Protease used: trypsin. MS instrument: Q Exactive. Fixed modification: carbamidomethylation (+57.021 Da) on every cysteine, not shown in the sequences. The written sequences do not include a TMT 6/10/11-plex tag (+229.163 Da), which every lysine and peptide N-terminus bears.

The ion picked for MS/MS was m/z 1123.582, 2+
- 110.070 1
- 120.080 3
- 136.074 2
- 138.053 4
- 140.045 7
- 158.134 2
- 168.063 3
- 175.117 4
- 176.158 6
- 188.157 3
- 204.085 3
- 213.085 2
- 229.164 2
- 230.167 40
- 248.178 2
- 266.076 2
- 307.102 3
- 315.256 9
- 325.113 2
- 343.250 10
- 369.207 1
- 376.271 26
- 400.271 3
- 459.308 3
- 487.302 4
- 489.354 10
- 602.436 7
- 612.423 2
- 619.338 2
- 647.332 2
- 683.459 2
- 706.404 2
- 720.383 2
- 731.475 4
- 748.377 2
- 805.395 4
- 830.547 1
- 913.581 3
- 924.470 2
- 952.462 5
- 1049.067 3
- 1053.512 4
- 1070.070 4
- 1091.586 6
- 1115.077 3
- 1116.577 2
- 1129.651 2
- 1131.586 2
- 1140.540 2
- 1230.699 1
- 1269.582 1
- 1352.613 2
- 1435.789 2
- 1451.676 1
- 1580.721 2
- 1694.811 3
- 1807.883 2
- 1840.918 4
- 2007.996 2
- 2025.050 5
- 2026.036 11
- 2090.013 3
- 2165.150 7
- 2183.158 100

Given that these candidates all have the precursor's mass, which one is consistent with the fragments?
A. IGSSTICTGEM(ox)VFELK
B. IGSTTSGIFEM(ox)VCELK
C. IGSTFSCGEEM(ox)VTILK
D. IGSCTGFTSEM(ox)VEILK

The answer is IGSCTGFTSEM(ox)VEILK, option D. Number of matched b and y ions: 6 for A, 6 for B, 7 for C and 15 for D.

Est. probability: 0.90
Annotated peaks: tag ion = 230.167, y1 = 376.271, y2 = 489.354, b1 = 343.250, a1 = 315.256, y3 = 602.436, precursor-CH4SO²⁺ = 1091.586, b7 = 952.462, y4 = 731.475, b6 = 805.395, b8 = 1053.512, b3 = 487.302, b2 = 400.271, imm(F) = 120.080, precursor-NH3²⁺ = 1115.077, a3 = 459.308, y6-CH4SO = 913.581, a7 = 924.470, b13-CH4SO = 1580.721, a4 = 619.338, b4 = 647.332, y8-CH4SO = 1129.651, b5 = 748.377, b11-CH4SO = 1352.613, b9 = 1140.540, a5 = 720.383, y5 = 830.547, b10 = 1269.582, y9-CH4SO = 1230.699